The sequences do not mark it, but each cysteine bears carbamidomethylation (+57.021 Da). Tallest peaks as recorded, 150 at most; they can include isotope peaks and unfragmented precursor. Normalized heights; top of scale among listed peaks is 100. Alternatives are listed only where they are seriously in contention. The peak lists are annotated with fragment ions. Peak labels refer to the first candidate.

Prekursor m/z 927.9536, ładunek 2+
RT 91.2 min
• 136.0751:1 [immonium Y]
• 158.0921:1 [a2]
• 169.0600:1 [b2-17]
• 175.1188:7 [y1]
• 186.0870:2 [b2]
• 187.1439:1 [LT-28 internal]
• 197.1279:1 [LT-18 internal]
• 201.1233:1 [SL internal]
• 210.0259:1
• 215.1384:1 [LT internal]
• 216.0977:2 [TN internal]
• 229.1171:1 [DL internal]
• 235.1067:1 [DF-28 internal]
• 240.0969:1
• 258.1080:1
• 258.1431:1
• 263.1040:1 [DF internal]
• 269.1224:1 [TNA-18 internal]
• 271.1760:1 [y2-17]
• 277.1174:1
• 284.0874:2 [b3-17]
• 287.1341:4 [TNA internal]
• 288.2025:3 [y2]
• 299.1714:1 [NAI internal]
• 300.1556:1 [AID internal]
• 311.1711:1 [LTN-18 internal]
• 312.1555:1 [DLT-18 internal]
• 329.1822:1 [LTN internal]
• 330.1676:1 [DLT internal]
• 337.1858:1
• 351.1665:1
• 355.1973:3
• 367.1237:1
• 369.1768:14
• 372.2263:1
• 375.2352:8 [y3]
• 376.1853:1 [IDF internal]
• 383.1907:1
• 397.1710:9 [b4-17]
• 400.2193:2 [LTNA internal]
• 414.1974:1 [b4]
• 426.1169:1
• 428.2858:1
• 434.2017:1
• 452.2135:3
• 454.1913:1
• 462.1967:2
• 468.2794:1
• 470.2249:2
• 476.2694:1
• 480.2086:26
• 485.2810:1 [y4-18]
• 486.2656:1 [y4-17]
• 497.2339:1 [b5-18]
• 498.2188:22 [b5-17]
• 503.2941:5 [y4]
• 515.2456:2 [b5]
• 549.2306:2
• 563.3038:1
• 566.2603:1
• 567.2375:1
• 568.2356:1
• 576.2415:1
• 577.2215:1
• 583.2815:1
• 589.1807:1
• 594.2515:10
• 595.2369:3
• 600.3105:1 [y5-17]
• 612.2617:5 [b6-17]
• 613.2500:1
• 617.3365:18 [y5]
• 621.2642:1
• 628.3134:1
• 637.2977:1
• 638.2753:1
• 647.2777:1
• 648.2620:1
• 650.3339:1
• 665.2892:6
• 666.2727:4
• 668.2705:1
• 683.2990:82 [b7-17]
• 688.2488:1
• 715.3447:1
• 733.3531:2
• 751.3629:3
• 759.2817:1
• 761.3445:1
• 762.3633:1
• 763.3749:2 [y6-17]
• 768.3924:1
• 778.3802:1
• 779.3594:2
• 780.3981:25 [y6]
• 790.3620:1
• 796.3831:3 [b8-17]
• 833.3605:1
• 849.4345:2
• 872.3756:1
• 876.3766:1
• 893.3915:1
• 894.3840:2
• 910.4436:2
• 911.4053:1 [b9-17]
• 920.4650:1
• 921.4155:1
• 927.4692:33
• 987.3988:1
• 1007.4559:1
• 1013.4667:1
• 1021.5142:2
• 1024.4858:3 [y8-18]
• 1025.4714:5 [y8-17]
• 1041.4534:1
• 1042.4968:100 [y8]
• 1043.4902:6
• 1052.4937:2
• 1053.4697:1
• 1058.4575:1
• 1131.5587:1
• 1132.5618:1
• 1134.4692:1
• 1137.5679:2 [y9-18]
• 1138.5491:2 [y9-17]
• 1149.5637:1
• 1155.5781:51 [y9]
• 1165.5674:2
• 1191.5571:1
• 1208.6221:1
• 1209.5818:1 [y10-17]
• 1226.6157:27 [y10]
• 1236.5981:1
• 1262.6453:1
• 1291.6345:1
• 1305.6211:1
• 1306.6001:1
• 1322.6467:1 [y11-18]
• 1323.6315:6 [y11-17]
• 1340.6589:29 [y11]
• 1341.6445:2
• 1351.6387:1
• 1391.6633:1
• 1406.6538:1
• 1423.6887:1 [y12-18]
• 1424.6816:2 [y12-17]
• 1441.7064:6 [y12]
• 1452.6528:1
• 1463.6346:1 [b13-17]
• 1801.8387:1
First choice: QGDLTNAIDFYNQSLR
Confidence in the match: 99%
PTMs: none; Molecular formula: C80H123N23O28; Precursor error: +1.0 ppm; Matched intensity: 72%; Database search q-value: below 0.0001; Observed mass: 1853.893 Da; Residues whose order the peaks leave open: Q1-G2, D3-L4, D9-F10

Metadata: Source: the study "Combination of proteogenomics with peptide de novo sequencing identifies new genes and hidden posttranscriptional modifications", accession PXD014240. The sample was prepared from Sordaria macrospora. Experimental condition: strain: R19027 (wild type); genotype: wild type; genome: PRJNA391581; material: mycelium; time: 7 days; medium: BMM liquid medium; method: trypsin digestion, pH 8. The enzyme used for digestion was trypsin.